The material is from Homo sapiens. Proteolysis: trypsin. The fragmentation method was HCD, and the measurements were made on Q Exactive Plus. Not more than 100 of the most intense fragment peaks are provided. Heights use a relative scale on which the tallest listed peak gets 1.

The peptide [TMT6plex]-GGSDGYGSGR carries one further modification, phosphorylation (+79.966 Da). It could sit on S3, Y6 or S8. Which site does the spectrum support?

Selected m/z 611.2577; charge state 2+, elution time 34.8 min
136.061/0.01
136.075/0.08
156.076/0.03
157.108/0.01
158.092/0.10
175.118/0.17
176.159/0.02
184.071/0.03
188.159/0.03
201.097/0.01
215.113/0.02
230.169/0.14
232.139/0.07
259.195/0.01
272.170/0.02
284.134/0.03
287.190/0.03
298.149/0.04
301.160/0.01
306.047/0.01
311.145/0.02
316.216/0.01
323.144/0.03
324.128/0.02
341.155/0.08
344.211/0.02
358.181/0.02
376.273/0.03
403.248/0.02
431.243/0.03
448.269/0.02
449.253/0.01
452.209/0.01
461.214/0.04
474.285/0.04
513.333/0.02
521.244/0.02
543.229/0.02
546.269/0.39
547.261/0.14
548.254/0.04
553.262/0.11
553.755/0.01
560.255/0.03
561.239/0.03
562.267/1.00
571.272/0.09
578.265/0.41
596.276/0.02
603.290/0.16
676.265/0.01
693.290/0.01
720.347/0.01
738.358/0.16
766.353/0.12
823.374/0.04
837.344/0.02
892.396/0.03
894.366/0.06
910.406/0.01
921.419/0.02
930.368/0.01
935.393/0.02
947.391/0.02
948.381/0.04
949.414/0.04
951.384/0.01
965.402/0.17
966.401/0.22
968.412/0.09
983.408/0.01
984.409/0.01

The modification lies on S8, hence [TMT6plex]-GGSDGYGS[Phospho]GR. The evidence from b6 at 766.353 and b7 at 823.374 fits S8 and not Y6. The assignment to S8 agrees with b4 at 546.269, b5 at 603.290 and b6 at 766.353, while the assignment to S3 does not.

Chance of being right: 99%
Explained peaks:
m/z 562.27: precursor-H3PO4^2+
m/z 578.27: y6-H3PO4
m/z 546.27: b4
m/z 175.12: y1
m/z 738.36: a6
m/z 603.29: b5
m/z 230.17: cleaved tag
m/z 766.35: b6
m/z 158.09: y1-NH3
m/z 136.08: immonium Y
m/z 232.14: y2
m/z 949.41: b9-H3PO4
m/z 823.37: b7
m/z 431.24: b3
m/z 287.19: b1
m/z 892.40: b8-H3PO4
m/z 344.21: b2
m/z 837.34: y9-H3PO4
m/z 403.25: a3
m/z 215.11: y2-NH3
m/z 358.18: y4-H3PO4
m/z 521.24: y5-H3PO4
m/z 301.16: y3-H3PO4
m/z 693.29: y7-H3PO4
m/z 259.20: a1
m/z 157.11: y1-H2O
m/z 316.22: a2